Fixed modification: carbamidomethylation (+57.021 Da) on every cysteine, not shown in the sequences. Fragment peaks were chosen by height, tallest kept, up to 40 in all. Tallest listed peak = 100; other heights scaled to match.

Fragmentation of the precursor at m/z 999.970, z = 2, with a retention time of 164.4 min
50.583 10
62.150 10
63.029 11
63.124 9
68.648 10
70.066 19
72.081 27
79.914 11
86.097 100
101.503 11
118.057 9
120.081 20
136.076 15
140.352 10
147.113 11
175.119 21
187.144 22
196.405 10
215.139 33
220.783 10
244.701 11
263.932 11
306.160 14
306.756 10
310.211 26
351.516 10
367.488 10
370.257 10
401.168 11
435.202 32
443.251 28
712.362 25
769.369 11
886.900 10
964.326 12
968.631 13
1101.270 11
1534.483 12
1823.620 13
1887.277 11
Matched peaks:
| m/z | ion |
|---|---|
| 72.081 | imm(V) |
| 86.097 | imm(L/I) |
| 120.081 | imm(F) |
| 175.119 | y1 |
| 187.144 | a2 |
| 215.139 | b2 |
| 306.160 | y2 |
| 310.211 | b3-H2O |
| 401.168 | int(IDGD) |
| 435.202 | y3 |
| 443.251 | b4 |
| 769.369 | b8-H2O |
Call: ITIDGDTAVSFTEDVEMR
Reliability: 0.90
Theoretical neutral mass: 1997.9252 Da
Intensity explained: 52%
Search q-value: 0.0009
Protein: Transketolase (CNAG_07445, J9VL23)
Residues: 191-208
Species: Cryptococcus neoformans

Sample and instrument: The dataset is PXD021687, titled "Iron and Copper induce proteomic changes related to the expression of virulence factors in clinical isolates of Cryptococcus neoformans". The sample is from Cryptococcus neoformans VNI. Proteins were proteolysed with trypsin. Instrument: Q Exactive HF.